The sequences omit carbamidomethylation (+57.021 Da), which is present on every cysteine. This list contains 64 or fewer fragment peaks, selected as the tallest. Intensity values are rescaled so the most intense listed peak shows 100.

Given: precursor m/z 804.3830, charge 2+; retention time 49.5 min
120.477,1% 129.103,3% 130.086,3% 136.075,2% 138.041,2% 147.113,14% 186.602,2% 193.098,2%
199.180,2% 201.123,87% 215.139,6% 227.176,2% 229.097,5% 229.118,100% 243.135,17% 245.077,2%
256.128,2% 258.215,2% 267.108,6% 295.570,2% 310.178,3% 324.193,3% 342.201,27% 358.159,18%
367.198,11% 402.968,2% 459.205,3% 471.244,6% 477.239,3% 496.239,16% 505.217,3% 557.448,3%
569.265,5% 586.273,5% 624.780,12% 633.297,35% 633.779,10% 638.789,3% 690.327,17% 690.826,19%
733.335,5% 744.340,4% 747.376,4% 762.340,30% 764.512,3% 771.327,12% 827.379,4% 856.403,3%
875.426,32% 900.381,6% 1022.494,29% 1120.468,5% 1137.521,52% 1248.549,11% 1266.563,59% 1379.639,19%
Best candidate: DLLEDFLEHEGYK [almost certain, 99%]
PTMs: none | Elemental formula: C73H106N16O25 | Monoisotopic mass: 1606.7515 Da | Mass error: -0.0 ppm | Backbone bonds with an ion: 11 of 12 | From protein: Chromodomain-helicase-DNA-binding protein 4 (CHD4, Q14839) | Species: Homo sapiens | Observed mass: 1606.751 Da
Assignments: y1-H2O at 129.103; y1-NH3 at 130.086; imm Y at 136.075; y1 at 147.113; int LL-CO at 199.180; a2 at 201.123; int LE-CO at 215.139; int LL at 227.176; b2 at 229.118; int LE at 243.135; int ED at 245.077; int EH at 267.108; y2 at 310.178; b3-H2O at 324.193; b3 at 342.201; int LED at 358.159; y3 at 367.198; b4 at 471.244; y4 at 496.239; y9²⁺ at 569.265; b5 at 586.273; y10-H2O²⁺ at 624.780; y5 at 633.297; y10²⁺ at 633.779; y11²⁺ at 690.327; y11²⁺+i at 690.826; b6 at 733.335; y6 at 762.340; y7 at 875.426; y8 at 1022.494; y9 at 1137.521; y10-H2O at 1248.549; y10 at 1266.563; y11 at 1379.639

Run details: Origin (species): Homo sapiens. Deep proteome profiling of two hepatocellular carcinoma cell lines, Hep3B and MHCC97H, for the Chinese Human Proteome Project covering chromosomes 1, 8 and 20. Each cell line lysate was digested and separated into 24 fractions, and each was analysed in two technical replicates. The sample: run type: fraction series; strain: Hep3B; material: cells; health: hepatocellular carcinoma; method: Q Exactive, data-dependent LC-MS/MS; fraction: fraction 1. MS2 fragmentation method: HCD.